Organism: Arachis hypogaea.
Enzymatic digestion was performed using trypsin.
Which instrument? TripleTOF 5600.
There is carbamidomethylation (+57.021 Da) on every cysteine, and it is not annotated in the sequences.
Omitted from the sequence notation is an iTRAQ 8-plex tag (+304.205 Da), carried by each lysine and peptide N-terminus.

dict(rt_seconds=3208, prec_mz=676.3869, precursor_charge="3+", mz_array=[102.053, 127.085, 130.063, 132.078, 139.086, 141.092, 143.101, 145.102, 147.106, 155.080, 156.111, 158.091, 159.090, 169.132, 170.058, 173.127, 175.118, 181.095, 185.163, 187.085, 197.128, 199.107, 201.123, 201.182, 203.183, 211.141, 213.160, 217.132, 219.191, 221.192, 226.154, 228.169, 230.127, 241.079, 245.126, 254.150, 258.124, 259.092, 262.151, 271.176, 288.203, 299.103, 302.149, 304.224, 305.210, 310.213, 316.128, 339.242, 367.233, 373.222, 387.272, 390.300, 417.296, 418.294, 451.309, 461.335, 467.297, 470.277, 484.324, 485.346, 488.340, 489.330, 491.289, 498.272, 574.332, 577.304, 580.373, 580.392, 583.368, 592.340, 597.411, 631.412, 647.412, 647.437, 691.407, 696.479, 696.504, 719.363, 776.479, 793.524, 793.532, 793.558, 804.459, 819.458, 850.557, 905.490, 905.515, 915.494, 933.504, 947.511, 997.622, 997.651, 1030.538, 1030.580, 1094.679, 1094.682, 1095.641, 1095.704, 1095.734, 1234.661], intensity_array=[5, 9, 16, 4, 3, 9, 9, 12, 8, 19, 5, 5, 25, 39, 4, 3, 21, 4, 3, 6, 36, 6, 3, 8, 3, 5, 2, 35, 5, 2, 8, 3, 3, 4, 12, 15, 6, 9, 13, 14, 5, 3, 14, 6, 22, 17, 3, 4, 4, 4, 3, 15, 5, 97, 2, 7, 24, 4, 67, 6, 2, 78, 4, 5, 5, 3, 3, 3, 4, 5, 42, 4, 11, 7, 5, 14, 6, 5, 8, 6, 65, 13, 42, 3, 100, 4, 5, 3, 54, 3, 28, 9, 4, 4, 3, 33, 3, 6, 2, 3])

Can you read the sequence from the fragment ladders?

The 3+ precursor at m/z 676.3869 corresponds to a neutral mass of 2026.139 Da.

y series, C-terminal end first, starting from the mass of water plus a proton (19.018):
y1 175.118: +156.100 = R
y2 288.203: +113.085 = L/I
y3 387.272: +99.069 = V
y4 484.324: +97.052 = P
y5 597.411: +113.087 = L/I
y6 696.479: +99.068 = V
y7 793.532: +97.053 = P
y8 850.557: +57.025 = G
y9 997.622: +147.065 = F
y10 1094.679: +97.057 = P
The gap from the last y ion to the whole peptide (MH+) is 932.47, which corresponds to a gap, not read here

b series, read from the N-terminus, starting from a proton (1.007):
b1 418.294: +417.287 = L/I with the terminal +304.21
b2 489.330: +71.036 = A
b4 804.459: +315.129 = a mass that would fit E + W
b5 933.504: +129.045 = E
b6 1030.538: +97.034 = P

From these steps alone: LA<315.129>EPFGPVLPVLR. L is written for L/I.

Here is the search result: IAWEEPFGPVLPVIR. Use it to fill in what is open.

315.129 Da is WE, whose residues add up to 315.122.
Calculated mass 2026.156 Da; observed 2026.139 Da.

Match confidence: almost certain
Fragment assignments:
- GP internal, 155.080
- y1-NH3, 158.091
- imm(W), 159.090
- y1, 175.118
- PV internal, 197.128
- VL internal, 213.160
- GPV internal, 254.150
- AW internal, 258.124
- EE internal, 259.092
- y2-NH3, 271.176
- y2, 288.203
- PFG internal, 302.149
- PVL internal, 310.213
- WE internal, 316.128
- GPVL internal, 367.233
- y3, 387.272
- a1, 390.300
- b1, 418.294
- a2, 461.335
- y4-NH3, 467.297
- y4, 484.324
- b2, 489.330
- PFGPV internal, 498.272
- y5-NH3, 580.373
- y5, 597.411
- a3, 647.412
- y6, 696.479
- y7, 793.532
- b4, 804.459
- y8, 850.557
- b5-H2O, 915.494
- b5, 933.504
- y9, 997.622
- b6, 1030.538
- y10, 1094.679
- b8, 1234.661